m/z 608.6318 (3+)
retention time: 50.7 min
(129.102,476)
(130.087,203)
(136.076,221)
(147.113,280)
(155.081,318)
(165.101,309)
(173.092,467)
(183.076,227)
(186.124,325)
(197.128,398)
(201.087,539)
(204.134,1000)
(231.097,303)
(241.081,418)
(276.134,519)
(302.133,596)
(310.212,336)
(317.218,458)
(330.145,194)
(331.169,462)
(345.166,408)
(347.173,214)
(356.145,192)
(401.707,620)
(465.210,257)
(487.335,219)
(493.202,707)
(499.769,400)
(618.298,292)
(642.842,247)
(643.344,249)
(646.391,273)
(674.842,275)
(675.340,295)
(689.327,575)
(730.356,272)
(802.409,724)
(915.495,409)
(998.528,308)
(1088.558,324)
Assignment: EAFQLM[+15.9949]DADK[+57.0215]DGIIGK
P(correct): 0.35
Precursor neutral mass: 1822.874 Da
Peak assignments: 129.10 [y1-H2O], 130.09 [y1-NH3], 147.11 [y1], 173.09 [a2], 183.08 [b2-H2O], 186.12 [y2-H2O], 201.09 [b2], 204.13 [y2], 317.22 [y3], 330.15 [b3-H2O], 347.17 [int(AFQ)], 618.30 [y11++], 642.84 [y12-CH4SO++], 643.34 [y12-CH4SO++ iso1], 674.84 [y12++], 675.34 [y12++ iso1], 730.36 [y13-NH3++], 1088.56 [y10]

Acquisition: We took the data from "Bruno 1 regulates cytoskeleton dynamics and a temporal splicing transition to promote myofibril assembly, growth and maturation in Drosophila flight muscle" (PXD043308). The sample derives from Drosophila melanogaster. Sample details: material: flight muscle. Enzyme: trypsin. These are HCD spectra acquired on Q Exactive HF.